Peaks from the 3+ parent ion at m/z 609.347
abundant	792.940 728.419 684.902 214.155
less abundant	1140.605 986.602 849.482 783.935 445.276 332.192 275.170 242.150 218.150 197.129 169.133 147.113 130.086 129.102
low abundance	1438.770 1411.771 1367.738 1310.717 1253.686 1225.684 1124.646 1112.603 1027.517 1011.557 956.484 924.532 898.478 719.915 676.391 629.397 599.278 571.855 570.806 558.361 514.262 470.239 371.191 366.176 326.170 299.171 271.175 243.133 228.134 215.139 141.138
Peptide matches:
1) [Carbamidomethyl]-ALESPERPFLAILGGAK (confidence 0.85)
Bond coverage: 13 of 16 | From protein: Phosphoglycerate kinase 1 (PGK1, P00558) | Location: 200-216 | Observed mass: 1825.019 Da
Fragment ions:
147.113	y1
218.150	y2
275.170	y3
332.192	y4
445.276	y5
558.361	y6
629.397	y7
986.602	y10
571.855	y11++
684.902	y13++
728.419	y14++
792.940	y15++
849.482	y16++
242.150	b2
371.191	b3
129.102	y1-H2O
130.086	y1-NH3
676.391	y13-NH3++
783.935	y15-H2O++
214.155	a2
215.139	internal-LE-CO
228.134	internal-LGG
243.133	internal-LE
299.171	internal-LGGA
470.239	internal-SPER

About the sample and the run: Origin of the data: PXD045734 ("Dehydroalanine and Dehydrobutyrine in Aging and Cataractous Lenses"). Biological source: Homo sapiens. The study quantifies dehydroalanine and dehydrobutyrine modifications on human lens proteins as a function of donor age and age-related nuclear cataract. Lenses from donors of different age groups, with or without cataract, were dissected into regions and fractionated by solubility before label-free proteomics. Digested with trypsin. Fragmentation was carried out by HCD, with Q Exactive as the instrument.